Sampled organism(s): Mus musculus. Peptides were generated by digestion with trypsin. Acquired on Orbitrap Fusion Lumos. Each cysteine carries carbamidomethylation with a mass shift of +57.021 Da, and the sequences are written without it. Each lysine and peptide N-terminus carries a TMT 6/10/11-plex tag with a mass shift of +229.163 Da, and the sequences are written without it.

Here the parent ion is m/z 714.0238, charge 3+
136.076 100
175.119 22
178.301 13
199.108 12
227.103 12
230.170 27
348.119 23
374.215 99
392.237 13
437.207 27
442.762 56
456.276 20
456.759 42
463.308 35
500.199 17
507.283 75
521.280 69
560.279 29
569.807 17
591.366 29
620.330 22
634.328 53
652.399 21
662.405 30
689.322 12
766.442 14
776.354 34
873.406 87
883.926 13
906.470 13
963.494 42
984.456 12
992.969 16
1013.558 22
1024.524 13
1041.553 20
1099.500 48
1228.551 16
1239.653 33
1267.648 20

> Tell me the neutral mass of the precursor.
Subtract 1.00728 from the m/z and multiply the result by 3: 2139.050 Da.

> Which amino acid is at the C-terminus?
Arginine (R).

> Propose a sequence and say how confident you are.
SRPVNEEPEPSEADAAGR
Reliability: 99%
Also possible: -

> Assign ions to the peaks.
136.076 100 unassigned
175.119 22 y1
178.301 13 unassigned
199.108 12 int(EP-28)
227.103 12 int(EP)
230.170 27 tag ion
348.119 23 unassigned
374.215 99 y4
392.237 13 b5^2
437.207 27 y9^2
442.762 56 unassigned
456.276 20 b2-17
456.759 42 b6^2
463.308 35 unassigned
500.199 17 int(PSEAD)
507.283 75 unassigned
521.280 69 b7^2
560.279 29 y6
569.807 17 b8^2
591.366 29 unassigned
620.330 22 unassigned
634.328 53 b9^2
652.399 21 b4-17
662.405 30 unassigned
689.322 12 y7
766.442 14 b5-17
776.354 34 y8
873.406 87 y9
883.926 13 b14^2
906.470 13 unassigned
963.494 42 unassigned
984.456 12 unassigned
992.969 16 unassigned
1013.558 22 a7
1024.524 13 b7-17
1041.553 20 b7
1099.500 48 y11
1228.551 16 y12
1239.653 33 a9
1267.648 20 b9

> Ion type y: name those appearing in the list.
y1, y4, y6, y7, y8, y9, y11 and y12.